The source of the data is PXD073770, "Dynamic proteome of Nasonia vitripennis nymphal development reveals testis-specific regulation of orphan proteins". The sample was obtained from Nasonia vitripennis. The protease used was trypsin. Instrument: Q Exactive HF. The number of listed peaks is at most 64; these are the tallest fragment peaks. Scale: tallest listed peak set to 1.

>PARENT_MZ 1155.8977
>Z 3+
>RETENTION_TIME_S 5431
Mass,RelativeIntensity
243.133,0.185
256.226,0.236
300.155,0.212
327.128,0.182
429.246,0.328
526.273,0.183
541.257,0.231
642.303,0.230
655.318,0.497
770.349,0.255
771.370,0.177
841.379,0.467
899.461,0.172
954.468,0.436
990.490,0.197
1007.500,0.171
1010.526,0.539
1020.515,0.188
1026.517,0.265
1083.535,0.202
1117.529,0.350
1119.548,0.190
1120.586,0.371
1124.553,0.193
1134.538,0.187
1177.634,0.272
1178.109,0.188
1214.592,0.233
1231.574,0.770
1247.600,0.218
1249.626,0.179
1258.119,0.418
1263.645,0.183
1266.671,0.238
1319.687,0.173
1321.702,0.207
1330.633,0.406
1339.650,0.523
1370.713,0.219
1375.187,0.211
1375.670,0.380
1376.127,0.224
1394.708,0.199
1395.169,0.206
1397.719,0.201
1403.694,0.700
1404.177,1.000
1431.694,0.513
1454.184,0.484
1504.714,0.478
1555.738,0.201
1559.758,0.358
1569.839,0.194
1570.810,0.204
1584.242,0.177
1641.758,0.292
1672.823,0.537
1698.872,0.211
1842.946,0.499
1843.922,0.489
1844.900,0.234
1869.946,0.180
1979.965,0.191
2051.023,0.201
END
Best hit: ALDGTTTGAYSYVDAHGILQTVNYIADEFGFR, probability 90%
Modifications: none; Share of listed intensity explained: 55%; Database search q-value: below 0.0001
What each peak is:
526.273 → y4
655.318 → y5
770.349 → y6
841.379 → y7
954.468 → y8
1117.529 → y9
1231.574 → y10
1330.633 → y11
1431.694 → y12
1559.758 → y13
1672.823 → y14
1842.946 → y16
1979.965 → y17
990.490 → y17(2+)
2051.023 → y18
1083.535 → y19(2+)
1214.592 → y21(2+)
1258.119 → y22(2+)
1339.650 → y23(2+)
1375.187 → y24(2+)
1403.694 → y25(2+)
1454.184 → y26(2+)
1504.714 → y27(2+)
300.155 → b3
771.370 → y13-H2O(2+)
1124.553 → y20-NH3(2+)
1249.626 → y22-NH3(2+)
1395.169 → y25-NH3(2+)
541.257 → b6-H2O
642.303 → b7-H2O
1247.600 → b24-H2O(2+)